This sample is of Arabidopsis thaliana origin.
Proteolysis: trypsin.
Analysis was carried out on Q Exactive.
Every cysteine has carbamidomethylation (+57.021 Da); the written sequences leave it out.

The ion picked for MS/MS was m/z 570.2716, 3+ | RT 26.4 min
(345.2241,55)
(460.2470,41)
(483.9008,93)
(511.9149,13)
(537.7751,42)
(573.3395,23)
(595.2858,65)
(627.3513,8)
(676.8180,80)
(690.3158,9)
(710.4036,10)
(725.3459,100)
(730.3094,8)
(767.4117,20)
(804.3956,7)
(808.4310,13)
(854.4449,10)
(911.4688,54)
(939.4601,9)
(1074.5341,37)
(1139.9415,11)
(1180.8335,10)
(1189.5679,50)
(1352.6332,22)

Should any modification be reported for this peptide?
Yes. What should be reported: deamidation on N13.

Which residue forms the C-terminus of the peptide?
Arginine, symbol R.

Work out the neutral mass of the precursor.
It is 1707.793 Da, since (m/z − 1.00728) × 3 gives that value.

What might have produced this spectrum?
SATPYDYGSGHLN[Deamidated]LGR
Confidence: 0.99

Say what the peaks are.
- 345.22: y3
- 460.25: y4
- 483.90: y13^3
- 537.78: y10^2
- 573.34: y5
- 595.29: y11^2
- 676.82: y12^2
- 710.40: y6
- 725.35: y13^2
- 767.41: y7
- 854.44: y8
- 911.47: y9
- 1074.53: y10
- 1189.57: y11
- 1352.63: y12